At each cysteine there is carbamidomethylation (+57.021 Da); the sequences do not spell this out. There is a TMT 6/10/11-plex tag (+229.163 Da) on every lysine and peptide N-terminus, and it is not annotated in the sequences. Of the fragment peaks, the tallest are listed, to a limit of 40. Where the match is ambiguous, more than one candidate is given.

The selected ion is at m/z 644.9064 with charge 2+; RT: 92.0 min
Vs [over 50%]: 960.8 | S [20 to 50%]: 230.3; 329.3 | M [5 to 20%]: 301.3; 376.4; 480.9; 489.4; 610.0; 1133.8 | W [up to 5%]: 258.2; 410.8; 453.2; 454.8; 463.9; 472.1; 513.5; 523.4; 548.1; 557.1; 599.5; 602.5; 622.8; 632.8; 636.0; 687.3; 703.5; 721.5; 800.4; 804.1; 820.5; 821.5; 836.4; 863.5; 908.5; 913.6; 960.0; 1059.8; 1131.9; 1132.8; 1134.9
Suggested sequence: VPCTLIK (confidence 99%)
Mods: only the fixed ones | Elemental formula: C53[13C]8H107N11[15N]2O14S | Monoisotopic mass: 1287.7990 Da | Precursor error: -0.6 ppm | Cleavages seen: 5 of 6 | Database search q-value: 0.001 | Protein's organism: Paratrimastix pyriformis | Observed mass: 1287.798 Da
Annotated peaks: y6 (960.8), b1 (329.3), a1 (301.3), y1 (376.4), y6^2+ (480.9), y2 (489.4), y4 (703.5), b6 (913.6), y3 (602.5), b5 (800.4), p-H2O^2+ (636.0)

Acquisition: The sample originates from Paratrimastix pyriformis. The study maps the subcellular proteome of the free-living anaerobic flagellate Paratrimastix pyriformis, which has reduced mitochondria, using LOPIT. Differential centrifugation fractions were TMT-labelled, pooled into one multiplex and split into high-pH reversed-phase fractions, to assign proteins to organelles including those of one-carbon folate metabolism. Recorded for this sample: material: cells; tmt channels: differential centrifugation subcellular fractions (LOPIT). Proteolytic enzyme: trypsin. Acquired on Orbitrap Fusion with CID. MS2 resolution: low (0.5 m/z tolerance).